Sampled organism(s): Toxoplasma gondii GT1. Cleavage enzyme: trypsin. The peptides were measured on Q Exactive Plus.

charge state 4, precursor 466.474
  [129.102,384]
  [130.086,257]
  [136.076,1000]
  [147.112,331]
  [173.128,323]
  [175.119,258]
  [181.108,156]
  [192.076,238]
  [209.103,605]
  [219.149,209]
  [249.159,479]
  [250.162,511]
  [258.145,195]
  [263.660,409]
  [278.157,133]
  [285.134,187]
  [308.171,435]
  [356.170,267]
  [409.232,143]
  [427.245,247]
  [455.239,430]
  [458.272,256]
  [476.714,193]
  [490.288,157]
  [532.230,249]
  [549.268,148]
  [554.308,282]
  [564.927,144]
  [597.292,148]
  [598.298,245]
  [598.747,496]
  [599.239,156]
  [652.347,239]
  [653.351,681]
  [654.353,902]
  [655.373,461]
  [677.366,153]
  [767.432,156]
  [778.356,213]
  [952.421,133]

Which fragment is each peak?
147.112  y_1+ +K
549.268  y_4+ +C(+57.02)LE
677.366  y_5+ +K
952.421  y_7+ +C(+57.02)D
476.714  y_7++
598.747  y_9++ +DE
778.356  y_12++ +FVL
564.927  y_13+++ +H
308.171  b_3+ +VAH
455.239  b_4+ +F
554.308  b_5+ +V
129.102  y_1-H2O+
130.086  y_1-NH3+
258.145  y_2-H2O+
532.230  y_8-H2O++
427.245  a_4+
356.170  int(AHF)

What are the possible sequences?
VAHFVLDEC(+57.02)DKC(+57.02)LEK
Probability correct: 99%